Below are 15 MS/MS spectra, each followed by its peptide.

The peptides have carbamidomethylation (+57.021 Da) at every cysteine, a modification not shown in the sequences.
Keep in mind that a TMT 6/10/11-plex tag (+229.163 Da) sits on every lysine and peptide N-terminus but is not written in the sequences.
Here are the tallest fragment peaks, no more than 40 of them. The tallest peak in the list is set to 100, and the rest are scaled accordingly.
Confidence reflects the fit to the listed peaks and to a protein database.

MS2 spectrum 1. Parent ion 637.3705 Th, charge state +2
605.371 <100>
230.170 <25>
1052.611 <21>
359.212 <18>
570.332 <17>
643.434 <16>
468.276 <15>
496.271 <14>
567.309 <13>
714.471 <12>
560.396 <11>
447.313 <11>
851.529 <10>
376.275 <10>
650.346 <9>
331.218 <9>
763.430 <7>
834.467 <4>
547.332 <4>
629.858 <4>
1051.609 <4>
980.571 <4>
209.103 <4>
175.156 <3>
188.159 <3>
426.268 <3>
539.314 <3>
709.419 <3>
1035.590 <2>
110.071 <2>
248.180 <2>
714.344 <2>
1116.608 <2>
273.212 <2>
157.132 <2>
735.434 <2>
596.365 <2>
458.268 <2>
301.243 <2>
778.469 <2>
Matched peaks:
376.28,y1 +K
447.31,y2 +A
560.40,y3 +L
778.47,y5 +AM[+15.9949]
458.27,y6++ +H
359.21,b1 +E
496.27,b2 +H
567.31,b3 +A
714.34,b4 +M[+15.9949]
643.43,y4-CH4SO
714.47,y5-CH4SO
851.53,y6-CH4SO
426.27,y6-CH4SO++
650.35,b4-CH4SO
763.43,b5-CH4SO
834.47,b6-CH4SO
331.22,a1
468.28,a2
539.31,a3
605.37,precursor-CH4SO++
110.07,immonium H
230.17,whole tag
Suggested sequence: EHAM[+15.9949]LAK
Posterior probability: 0.99
Chemical formula: C50[13C]8H98N12[15N]2O15S
Monoisotopic mass: 1272.7266 Da
Bonds covered: 6 of 6
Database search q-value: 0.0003

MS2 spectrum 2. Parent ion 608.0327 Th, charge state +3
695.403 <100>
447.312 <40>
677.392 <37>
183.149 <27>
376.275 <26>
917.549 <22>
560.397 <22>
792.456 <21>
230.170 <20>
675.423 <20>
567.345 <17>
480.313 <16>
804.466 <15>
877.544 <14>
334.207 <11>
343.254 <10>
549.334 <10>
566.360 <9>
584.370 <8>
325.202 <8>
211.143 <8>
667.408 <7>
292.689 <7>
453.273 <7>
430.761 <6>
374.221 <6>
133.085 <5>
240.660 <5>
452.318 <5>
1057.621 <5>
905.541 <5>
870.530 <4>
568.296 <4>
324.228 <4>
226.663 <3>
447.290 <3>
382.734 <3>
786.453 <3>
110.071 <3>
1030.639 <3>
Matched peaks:
376.28,y1 +K
447.31,y2 +A
560.40,y3 +L
675.42,y4 +D
804.47,y5 +E
917.55,y6 +L
1030.64,y7 +I
343.25,b1 +L
480.31,b2 +H
240.66,b2++
567.35,b3 +S
695.40,b4 +Q
792.46,b5 +P
905.54,b6 +I
453.27,b6++
786.45,y5-H2O
549.33,b3-H2O
677.39,b4-H2O
452.32,a2
667.41,a4
877.54,a6
183.15,internal-PI-CO
211.14,internal-PI
324.23,internal-PIL
568.30,internal-PILED
110.07,immonium H
230.17,whole tag
Suggested sequence: LHSQPILEDLAK
Posterior probability: 0.99
Chemical formula: C77[13C]8H142N18[15N]2O23
Monoisotopic mass: 1821.0766 Da
Bonds covered: 11 of 11
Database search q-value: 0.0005

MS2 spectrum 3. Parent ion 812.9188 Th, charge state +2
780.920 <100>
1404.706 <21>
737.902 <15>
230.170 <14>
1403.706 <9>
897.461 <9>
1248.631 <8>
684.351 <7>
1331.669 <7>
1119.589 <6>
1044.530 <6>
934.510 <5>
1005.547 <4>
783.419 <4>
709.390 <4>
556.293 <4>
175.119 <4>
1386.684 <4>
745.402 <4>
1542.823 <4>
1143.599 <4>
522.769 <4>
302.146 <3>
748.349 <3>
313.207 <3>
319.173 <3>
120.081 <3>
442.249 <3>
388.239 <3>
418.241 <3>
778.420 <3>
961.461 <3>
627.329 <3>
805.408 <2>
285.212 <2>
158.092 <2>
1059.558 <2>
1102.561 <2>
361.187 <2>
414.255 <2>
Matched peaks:
175.12,y1 +R
319.17,y3 +SG
418.24,y4 +V
778.42,y7 +NFV
934.51,y9 +GV
1005.55,y10 +A
1119.59,y11 +N
1248.63,y12 +E
748.35,b5
961.46,b7 +VN
158.09,y1-NH3
302.15,y3-NH3
1102.56,y11-NH3
442.25,b2-CH4SO
556.29,b3-CH4SO
627.33,b4-CH4SO
684.35,b5-CH4SO
783.42,b6-CH4SO
897.46,b7-CH4SO
1044.53,b8-CH4SO
1143.60,b9-CH4SO
780.92,precursor-CH4SO++
120.08,immonium F
230.17,whole tag
Suggested sequence: M[+15.9949]ENAGVNFVVSGR
Posterior probability: 0.99
Chemical formula: C66[13C]4H114N19[15N]O22S
Monoisotopic mass: 1623.8242 Da
Bonds covered: 10 of 12
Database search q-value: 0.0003

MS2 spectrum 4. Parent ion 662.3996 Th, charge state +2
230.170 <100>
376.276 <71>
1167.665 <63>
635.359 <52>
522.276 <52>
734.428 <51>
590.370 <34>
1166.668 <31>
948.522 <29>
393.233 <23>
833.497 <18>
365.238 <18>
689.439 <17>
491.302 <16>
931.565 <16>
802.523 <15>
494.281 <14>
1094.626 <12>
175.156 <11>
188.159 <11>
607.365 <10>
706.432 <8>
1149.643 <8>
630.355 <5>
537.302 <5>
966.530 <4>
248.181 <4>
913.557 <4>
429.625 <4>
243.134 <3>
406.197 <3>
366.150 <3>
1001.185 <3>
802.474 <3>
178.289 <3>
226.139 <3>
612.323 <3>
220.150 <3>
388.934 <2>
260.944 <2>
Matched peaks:
376.28,y1 +K
491.30,y2 +D
590.37,y3 +V
689.44,y4 +V
802.52,y5 +L
931.57,y6 +E
393.23,b1 +Y
522.28,b2 +E
635.36,b3 +L
734.43,b4 +V
833.50,b5 +V
948.52,b6 +D
913.56,y6-H2O
365.24,a1
494.28,a2
607.37,a3
706.43,a4
243.13,internal-EL
230.17,whole tag
Suggested sequence: YELVVDK
Posterior probability: 0.99
Chemical formula: C56[13C]8H104N10[15N]2O17
Monoisotopic mass: 1322.7851 Da
Bonds covered: 6 of 6
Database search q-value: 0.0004

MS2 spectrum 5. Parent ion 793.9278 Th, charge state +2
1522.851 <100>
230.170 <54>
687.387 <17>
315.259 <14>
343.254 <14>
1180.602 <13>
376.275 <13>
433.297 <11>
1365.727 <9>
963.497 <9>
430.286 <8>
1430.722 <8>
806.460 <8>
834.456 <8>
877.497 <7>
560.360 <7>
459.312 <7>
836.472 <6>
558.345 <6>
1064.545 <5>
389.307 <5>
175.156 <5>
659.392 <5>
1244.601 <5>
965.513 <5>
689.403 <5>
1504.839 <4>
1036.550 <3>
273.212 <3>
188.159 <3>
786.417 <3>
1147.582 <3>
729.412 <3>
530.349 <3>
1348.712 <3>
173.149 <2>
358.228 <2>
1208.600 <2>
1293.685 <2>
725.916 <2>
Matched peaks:
376.28,y1 +K
1244.60,y8
343.25,b1 +I
430.29,b2 +S
558.35,b3 +Q
687.39,b4 +E
834.46,b5 +F
963.50,b6 +E
1064.55,b7 +T
459.31,y2-CH4SO
560.36,y3-CH4SO
689.40,y4-CH4SO
836.47,y5-CH4SO
965.51,y6-CH4SO
1180.60,y8-CH4SO
1147.58,b8-CH4SO
315.26,a1
530.35,a3
659.39,a4
806.46,a5
1036.55,a7
230.17,whole tag
Suggested sequence: ISQEFETM[+15.9949]K
Posterior probability: 0.99
Chemical formula: C64[13C]8H117N13[15N]2O22S
Monoisotopic mass: 1585.8427 Da
Bonds covered: 8 of 8
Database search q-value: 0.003

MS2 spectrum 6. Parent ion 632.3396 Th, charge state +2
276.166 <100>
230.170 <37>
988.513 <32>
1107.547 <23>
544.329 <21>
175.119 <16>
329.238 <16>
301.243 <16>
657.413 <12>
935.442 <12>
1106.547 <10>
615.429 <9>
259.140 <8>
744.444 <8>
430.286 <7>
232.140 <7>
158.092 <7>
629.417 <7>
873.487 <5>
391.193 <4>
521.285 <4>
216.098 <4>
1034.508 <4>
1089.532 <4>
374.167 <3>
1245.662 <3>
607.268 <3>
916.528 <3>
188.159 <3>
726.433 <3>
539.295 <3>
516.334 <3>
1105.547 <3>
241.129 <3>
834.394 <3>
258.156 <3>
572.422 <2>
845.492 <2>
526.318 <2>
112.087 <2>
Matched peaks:
175.12,y1 +R
276.17,y2 +T
391.19,y3 +D
607.27,y5 +SE
834.39,y7 +NL
935.44,y8 +T
329.24,b1 +V
430.29,b2 +T
544.33,b3 +N
657.41,b4 +L
744.44,b5 +S
873.49,b6 +E
988.51,b7 +D
158.09,y1-NH3
258.16,y2-H2O
259.14,y2-NH3
374.17,y3-NH3
526.32,b3-H2O
726.43,b5-H2O
301.24,a1
516.33,a3
629.42,a4
845.49,a6
216.10,internal-TN
112.09,immonium R-NH3
230.17,whole tag
Suggested sequence: VTNLSEDTR
Posterior probability: 0.99
Chemical formula: C49[13C]4H91N14[15N]O20
Monoisotopic mass: 1262.6669 Da
Bonds covered: 8 of 8
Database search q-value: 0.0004

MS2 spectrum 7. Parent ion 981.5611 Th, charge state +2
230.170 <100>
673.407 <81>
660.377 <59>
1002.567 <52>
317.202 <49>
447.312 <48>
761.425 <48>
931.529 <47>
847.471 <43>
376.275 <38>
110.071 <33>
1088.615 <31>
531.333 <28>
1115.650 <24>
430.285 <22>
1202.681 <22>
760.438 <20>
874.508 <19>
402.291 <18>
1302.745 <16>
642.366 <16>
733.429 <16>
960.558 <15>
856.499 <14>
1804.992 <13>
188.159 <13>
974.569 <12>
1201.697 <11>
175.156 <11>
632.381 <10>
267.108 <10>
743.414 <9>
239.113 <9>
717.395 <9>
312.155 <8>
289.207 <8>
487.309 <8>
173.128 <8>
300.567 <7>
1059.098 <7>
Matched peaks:
376.28,y1 +K
447.31,y2 +A
673.41,y4 +PE
760.44,y5 +S
847.47,y6 +S
960.56,y7 +I
1088.62,y9 +GA
1201.70,y10 +L
1302.75,y11 +T
317.20,b1 +S
430.29,b2 +L
531.33,b3 +T
660.38,b4 +E
761.43,b5 +T
874.51,b6 +L
931.53,b7 +G
1002.57,b8 +A
1115.65,b9 +I
1202.68,b10 +S
642.37,b4-H2O
743.41,b5-H2O
856.50,b6-H2O
289.21,a1
402.29,a2
632.38,a4
733.43,a5
974.57,a8
230.17,whole tag
Suggested sequence: SLTETLGAISSPEAK
Posterior probability: 0.99
Chemical formula: C80[13C]8H150N18[15N]2O29
Monoisotopic mass: 1961.1087 Da
Bonds covered: 13 of 14
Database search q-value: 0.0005

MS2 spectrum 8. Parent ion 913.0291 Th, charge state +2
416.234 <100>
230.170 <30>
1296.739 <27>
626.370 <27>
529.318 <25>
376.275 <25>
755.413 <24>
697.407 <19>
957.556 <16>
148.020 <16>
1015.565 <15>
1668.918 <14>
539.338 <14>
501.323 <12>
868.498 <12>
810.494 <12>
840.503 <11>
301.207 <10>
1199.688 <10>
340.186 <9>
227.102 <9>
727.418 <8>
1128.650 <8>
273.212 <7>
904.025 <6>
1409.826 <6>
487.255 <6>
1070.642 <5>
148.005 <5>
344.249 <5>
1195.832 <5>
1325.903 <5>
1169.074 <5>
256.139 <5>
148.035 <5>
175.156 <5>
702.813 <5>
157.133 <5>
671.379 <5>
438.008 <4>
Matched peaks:
376.28,y1 +K
539.34,y2 +Y
697.41,y4 +AS
810.49,y5 +I
957.56,y6 +F
1070.64,y7 +I
1296.74,y9 +PE
1409.83,y10 +L
301.21,b1 +A
416.23,b2 +D
529.32,b3 +L
626.37,b4 +P
755.41,b5 +E
868.50,b6 +I
1015.57,b7 +F
1128.65,b8 +I
1199.69,b9 +A
273.21,a1
501.32,a3
727.42,a5
840.50,a6
904.03,precursor-H2O++
227.10,internal-PE
340.19,internal-LPE
487.26,internal-PEIF
671.38,internal-PEIFIA
230.17,whole tag
Suggested sequence: ADLPEIFIASYK
Posterior probability: 0.99
Chemical formula: C81[13C]8H139N15[15N]2O23
Monoisotopic mass: 1824.0439 Da
Bonds covered: 11 of 11
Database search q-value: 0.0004

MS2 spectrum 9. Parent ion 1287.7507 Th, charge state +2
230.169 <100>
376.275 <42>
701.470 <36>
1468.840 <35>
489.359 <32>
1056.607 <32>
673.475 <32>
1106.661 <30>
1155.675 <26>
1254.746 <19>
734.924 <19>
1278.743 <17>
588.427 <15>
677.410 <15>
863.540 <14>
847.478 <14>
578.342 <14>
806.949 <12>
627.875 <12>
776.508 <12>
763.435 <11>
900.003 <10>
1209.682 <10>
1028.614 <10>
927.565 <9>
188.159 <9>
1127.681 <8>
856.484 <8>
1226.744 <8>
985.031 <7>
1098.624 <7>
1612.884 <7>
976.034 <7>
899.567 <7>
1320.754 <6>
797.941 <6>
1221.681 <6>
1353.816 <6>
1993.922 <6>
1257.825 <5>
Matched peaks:
376.28,y1 +K
489.36,y2 +L
588.43,y3 +V
776.51,y5 +ST
863.54,y6 +S
1106.66,y9 +GSV
1221.68,y10 +D
1320.75,y11 +V
701.47,b3 +GGK
927.57,b5 +PE
1056.61,b6 +E
1155.68,b7 +V
1254.75,b8 +V
1353.82,b9 +V
677.41,b9++
1468.84,b10 +D
734.92,b10++
763.44,b11++ +G
1612.88,b12 +S
806.95,b12++
856.48,b13++ +V
900.00,b14++ +S
797.94,b12-H2O++
847.48,b13-H2O++
985.03,b16-H2O++
673.48,a3
899.57,a5
1028.61,a6
1127.68,a7
1226.74,a8
1278.74,precursor-H2O++
230.17,whole tag
Suggested sequence: GGKPEEVVVDGSVSSTVLK
Posterior probability: 0.99
Chemical formula: C105[13C]12H199N24[15N]3O36
Monoisotopic mass: 2573.4885 Da
Bonds covered: 14 of 18
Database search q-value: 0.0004

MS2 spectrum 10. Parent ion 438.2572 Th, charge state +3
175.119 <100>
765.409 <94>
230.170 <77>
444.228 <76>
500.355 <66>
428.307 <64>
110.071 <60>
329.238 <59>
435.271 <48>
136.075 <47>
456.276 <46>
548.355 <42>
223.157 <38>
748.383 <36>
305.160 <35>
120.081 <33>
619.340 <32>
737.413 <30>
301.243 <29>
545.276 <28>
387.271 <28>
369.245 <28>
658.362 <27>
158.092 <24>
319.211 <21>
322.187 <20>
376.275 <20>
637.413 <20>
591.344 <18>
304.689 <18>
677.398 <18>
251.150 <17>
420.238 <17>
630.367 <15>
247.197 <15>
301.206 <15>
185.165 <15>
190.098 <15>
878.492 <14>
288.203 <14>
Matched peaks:
175.12,y1 +R
322.19,y2 +F
435.27,y3 +I
548.36,y4 +I
677.40,y5 +E
765.41,b4
878.49,b5 +I
158.09,y1-NH3
305.16,y2-NH3
456.28,b2-NH3
619.34,b3-NH3
748.38,b4-NH3
737.41,a4
120.08,immonium F
136.08,immonium Y
230.17,whole tag
Suggested sequence: RSYEIIFR
Posterior probability: 0.99
Chemical formula: C58[13C]4H98N15[15N]O15
Monoisotopic mass: 1311.7502 Da
Bonds covered: 5 of 7
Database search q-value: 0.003

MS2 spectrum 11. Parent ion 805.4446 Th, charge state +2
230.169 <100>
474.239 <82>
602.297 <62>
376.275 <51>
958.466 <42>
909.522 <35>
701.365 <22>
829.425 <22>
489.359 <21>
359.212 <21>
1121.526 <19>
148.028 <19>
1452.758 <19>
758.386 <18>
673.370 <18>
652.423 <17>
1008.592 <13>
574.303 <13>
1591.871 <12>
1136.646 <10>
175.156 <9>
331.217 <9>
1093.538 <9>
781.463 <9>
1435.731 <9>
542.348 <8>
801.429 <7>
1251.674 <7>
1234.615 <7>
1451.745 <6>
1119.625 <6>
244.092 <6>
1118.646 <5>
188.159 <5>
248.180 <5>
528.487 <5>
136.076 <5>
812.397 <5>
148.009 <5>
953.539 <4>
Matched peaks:
376.28,y1 +K
489.36,y2 +L
652.42,y3 +Y
781.46,y4 +E
909.52,y6 +GA
1008.59,y7 +V
1136.65,y8 +Q
1251.67,y9 +D
359.21,b1 +E
474.24,b2 +D
602.30,b3 +Q
701.37,b4 +V
758.39,b5 +G
829.43,b6 +A
958.47,b7 +E
1121.53,b8 +Y
1234.62,b9 +L
1118.65,y8-H2O
1119.63,y8-NH3
812.40,b6-NH3
331.22,a1
574.30,a3
673.37,a4
801.43,a6
1093.54,a8
244.09,internal-DQ
136.08,immonium Y
230.17,whole tag
Suggested sequence: EDQVGAEYLK
Posterior probability: 0.99
Chemical formula: C66[13C]8H118N14[15N]2O23
Monoisotopic mass: 1608.8765 Da
Bonds covered: 9 of 9
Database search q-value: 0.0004

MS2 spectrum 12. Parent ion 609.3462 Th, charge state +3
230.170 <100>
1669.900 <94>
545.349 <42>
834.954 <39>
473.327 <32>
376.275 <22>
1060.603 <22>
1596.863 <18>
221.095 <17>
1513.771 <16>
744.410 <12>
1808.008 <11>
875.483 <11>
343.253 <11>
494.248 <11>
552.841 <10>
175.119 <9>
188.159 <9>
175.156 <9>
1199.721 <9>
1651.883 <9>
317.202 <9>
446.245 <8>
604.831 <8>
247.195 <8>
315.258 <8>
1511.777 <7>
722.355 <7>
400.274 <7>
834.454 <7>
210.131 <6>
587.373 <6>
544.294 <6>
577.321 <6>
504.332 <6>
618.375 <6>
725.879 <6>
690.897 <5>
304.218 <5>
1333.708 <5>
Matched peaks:
376.28,y1 +K
504.33,y2 +Q
618.38,y3 +N
552.84,y5++ +KE
690.90,y7++ +FE
317.20,b1 +S
446.25,b2 +E
722.36,b4 +FE
604.83,b6++ +KE
725.88,b8++ +NQ
230.17,whole tag
Suggested sequence: SEFEKENQK
Posterior probability: 0.90
Chemical formula: C72[13C]12H135N16[15N]3O25
Monoisotopic mass: 1825.0190 Da
Bonds covered: 6 of 8
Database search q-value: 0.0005

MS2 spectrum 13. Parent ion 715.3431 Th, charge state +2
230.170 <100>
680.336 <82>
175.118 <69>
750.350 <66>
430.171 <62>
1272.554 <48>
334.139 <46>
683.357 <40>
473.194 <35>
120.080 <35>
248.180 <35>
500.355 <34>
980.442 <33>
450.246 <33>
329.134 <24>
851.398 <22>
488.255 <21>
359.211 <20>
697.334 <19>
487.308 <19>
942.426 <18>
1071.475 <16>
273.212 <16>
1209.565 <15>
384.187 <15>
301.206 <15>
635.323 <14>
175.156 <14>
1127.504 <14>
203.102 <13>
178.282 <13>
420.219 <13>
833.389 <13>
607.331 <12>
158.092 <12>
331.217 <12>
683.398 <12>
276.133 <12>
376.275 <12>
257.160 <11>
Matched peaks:
175.12,y1 +R
450.25,y3 +FQ
680.34,y5 +TE
942.43,y7 +FD
1071.48,y8 +E
359.21,b1 +E
488.26,b2 +E
635.32,b3 +F
750.35,b4 +D
851.40,b5 +T
980.44,b6 +E
1127.50,b7 +F
158.09,y1-NH3
833.39,b5-H2O
331.22,a1
607.33,a3
276.13,internal-FQ
120.08,immonium F
230.17,whole tag
Suggested sequence: EEFDTEFQR
Posterior probability: 0.99
Chemical formula: C60[13C]4H93N14[15N]O22
Monoisotopic mass: 1428.6724 Da
Bonds covered: 8 of 8
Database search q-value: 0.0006

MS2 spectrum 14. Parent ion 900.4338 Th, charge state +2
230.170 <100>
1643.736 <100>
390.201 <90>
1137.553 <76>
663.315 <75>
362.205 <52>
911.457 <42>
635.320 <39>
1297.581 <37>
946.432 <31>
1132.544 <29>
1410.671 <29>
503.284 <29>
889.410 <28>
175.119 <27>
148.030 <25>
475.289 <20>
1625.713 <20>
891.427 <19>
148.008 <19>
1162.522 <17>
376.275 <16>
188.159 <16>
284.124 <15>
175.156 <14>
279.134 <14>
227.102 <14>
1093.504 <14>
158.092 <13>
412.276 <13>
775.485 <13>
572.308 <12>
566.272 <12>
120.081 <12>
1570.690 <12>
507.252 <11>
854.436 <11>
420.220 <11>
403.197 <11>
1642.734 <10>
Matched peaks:
175.12,y1 +R
420.22,y4 +STG
507.25,y5 +S
854.44,y8 +FSL
911.46,y9 +G
1137.55,y11 +PE
1297.58,y12 +C
1410.67,y13 +L
390.20,b1 +C
503.28,b2 +L
663.32,b3 +C
889.41,b5 +PE
946.43,b6 +G
1093.50,b7 +F
158.09,y1-NH3
403.20,y4-NH3
1162.52,b8-H2O
362.21,a1
475.29,a2
635.32,a3
891.43,precursor-H2O++
227.10,internal-PE
284.12,internal-PEG
120.08,immonium F
230.17,whole tag
Suggested sequence: CLCPEGFSLSSTGR
Posterior probability: 0.99
Chemical formula: C72[13C]4H123N20[15N]O25S2
Monoisotopic mass: 1798.8545 Da
Bonds covered: 9 of 13
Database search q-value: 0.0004

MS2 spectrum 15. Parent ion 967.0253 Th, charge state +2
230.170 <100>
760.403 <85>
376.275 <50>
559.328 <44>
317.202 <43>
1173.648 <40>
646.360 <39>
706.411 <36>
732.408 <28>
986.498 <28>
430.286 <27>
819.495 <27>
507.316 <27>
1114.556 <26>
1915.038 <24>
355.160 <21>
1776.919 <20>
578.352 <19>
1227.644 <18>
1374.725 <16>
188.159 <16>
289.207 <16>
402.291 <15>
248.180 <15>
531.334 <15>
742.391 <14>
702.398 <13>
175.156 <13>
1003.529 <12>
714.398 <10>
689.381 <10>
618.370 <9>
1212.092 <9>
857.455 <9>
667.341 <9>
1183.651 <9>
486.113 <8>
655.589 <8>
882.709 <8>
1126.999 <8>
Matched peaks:
376.28,y1 +K
507.32,y2 +M
578.35,y3 +A
706.41,y4 +Q
819.50,y5 +L
1173.65,y8 +PEQ
1374.73,y10 +SN
317.20,b1 +S
430.29,b2 +L
559.33,b3 +E
646.36,b4 +S
760.40,b5 +N
857.46,b6 +P
986.50,b7 +E
1114.56,b8 +Q
1227.64,b9 +L
689.38,y4-NH3
742.39,b5-H2O
289.21,a1
402.29,a2
531.33,a3
732.41,a5
355.16,internal-PEQ
667.34,internal-PEQLQA
230.17,whole tag
Suggested sequence: SLESNPEQLQAMK
Posterior probability: 0.99
Chemical formula: C77[13C]8H143N19[15N]2O27S
Monoisotopic mass: 1932.0392 Da
Bonds covered: 12 of 12
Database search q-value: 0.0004

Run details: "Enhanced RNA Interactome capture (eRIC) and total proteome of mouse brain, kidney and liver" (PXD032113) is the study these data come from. The sample was obtained from Mus musculus. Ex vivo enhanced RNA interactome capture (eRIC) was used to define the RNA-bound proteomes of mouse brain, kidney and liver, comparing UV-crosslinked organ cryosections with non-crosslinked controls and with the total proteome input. The enzyme used for digestion was trypsin. Instrument = Orbitrap Fusion Lumos.